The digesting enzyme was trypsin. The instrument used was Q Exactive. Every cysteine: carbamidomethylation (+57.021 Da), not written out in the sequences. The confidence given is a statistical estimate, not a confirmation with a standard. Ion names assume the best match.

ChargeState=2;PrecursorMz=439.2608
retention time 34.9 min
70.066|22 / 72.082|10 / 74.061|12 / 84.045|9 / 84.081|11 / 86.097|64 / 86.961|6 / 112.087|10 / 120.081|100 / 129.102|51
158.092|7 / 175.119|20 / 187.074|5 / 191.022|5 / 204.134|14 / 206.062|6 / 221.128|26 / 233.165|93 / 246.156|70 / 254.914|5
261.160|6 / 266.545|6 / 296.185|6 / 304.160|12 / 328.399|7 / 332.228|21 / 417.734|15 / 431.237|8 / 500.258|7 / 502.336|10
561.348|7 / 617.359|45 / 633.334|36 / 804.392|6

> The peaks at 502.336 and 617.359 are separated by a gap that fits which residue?
Peak-to-peak difference 115.023; matches aspartate (D), residue mass 115.027.

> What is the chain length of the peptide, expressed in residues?
Length: 8 residues.

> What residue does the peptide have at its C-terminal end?
Lysine, K.

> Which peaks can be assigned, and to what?
- Imm-F, 120.081
- a_2, 233.165
- Imm-L/I, 86.097
- y_1-H2O, 129.102
- y_6, 617.359
- y_3, 332.228
- y_2, 204.134
- Imm-K-NH3, 84.081
- Imm-V, 72.082
- y_5, 502.336
- b_2, 261.160

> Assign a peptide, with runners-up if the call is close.
FIDAVKGK - probable

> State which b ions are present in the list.
b2.

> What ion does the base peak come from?
The peak at m/z 120.081 is Imm-F: the immonium ion of phenylalanine.

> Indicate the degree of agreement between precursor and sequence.
Error +0.2 ppm vs. calculated m/z 439.2607.

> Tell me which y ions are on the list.
y2, y3, y5 and y6.